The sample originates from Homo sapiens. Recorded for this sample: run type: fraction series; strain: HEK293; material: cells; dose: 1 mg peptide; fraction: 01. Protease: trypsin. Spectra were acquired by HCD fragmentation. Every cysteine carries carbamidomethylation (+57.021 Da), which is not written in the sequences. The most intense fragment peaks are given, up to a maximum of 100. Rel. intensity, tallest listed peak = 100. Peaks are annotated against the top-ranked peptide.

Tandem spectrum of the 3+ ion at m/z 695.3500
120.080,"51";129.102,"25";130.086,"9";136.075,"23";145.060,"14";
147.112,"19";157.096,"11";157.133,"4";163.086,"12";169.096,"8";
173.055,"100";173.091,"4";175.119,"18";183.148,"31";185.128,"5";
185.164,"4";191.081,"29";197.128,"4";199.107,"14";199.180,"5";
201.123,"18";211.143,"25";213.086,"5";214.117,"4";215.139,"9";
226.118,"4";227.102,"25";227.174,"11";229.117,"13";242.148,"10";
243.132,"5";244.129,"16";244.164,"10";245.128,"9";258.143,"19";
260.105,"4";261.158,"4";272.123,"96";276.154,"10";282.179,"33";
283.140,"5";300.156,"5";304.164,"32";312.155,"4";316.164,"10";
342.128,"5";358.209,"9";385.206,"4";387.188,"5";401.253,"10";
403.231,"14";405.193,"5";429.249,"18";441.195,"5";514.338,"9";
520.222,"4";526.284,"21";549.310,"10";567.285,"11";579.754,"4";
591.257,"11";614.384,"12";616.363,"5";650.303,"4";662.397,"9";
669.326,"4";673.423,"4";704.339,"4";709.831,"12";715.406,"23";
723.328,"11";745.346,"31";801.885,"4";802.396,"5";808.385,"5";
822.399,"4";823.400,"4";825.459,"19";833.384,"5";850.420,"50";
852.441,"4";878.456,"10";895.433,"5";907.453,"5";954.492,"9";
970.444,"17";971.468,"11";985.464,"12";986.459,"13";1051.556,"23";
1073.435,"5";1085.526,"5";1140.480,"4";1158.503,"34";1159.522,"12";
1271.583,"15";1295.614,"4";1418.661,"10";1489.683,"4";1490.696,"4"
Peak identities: y1 +K (147.112), y2 +E (276.154), y3 +E (405.193), y4 +D (520.222), y5 +A (591.257), y6 +I (704.339), y7 +E (833.384), y8 +H (970.444), y10 +GM (1158.503), y10^2 (579.754), y11 +L (1271.583), y12 +F (1418.661), y12^2 (709.831), y13 +A (1489.683), y13^2 (745.346), y14^2 +L (801.885), y15^2 +P (850.420), b1 +[+43.0058]-E (173.055), b2 +V (272.123), b3 +L (385.206), y1-H2O (129.102), y1-NH3 (130.086), y2-H2O (258.143), y3-H2O (387.188), a1 (145.060), a2 (244.129), int. LA-CO (157.133), int. LP-CO (183.148), int. LA (185.128), int. LP (211.143), int. EI-CO (215.139), int. EI (243.132), int. FL (261.158), int. PLA (282.179), int. IAD (300.156), int. PLAF (429.249), imm. F (120.080), y13+i (1490.696)
Likeliest peptide: [+43.0058]-EVLPLAFLGMHEIADEEK (confidence 99%)
PTMs: carbamylation on the N-terminus
Calculated mass: 2083.0296 Da
Matched intensity: 54%
Protein's organism: Homo sapiens